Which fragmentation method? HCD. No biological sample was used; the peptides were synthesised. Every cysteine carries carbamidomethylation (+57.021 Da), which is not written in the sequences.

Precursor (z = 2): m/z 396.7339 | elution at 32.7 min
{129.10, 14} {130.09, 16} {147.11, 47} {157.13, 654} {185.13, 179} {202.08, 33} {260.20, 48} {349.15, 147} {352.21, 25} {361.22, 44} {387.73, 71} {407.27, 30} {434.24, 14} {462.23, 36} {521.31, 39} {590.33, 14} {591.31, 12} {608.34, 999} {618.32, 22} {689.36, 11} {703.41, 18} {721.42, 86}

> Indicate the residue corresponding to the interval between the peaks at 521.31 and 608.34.
Difference 87.03, in line with serine (S) (residue mass 87.03).

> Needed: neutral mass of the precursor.
That works out to 791.453 Da: (m/z − 1.00728) × 2.

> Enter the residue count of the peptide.
7 residues.

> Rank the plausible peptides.
ALSNFIK, probability 0.99

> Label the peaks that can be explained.
129.10 → y1-H2O
130.09 → y1-NH3
147.11 → y1
157.13 → a2
185.13 → b2
202.08 → internal SN
260.20 → y2
349.15 → internal SNF
352.21 → y6-H2O 2+
361.22 → y6 2+
387.73 → parent-H2O 2+
407.27 → y3
462.23 → internal LSNF
521.31 → y4
590.33 → y5-H2O
591.31 → y5-NH3
608.34 → y5
703.41 → y6-H2O
721.42 → y6

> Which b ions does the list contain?
b2.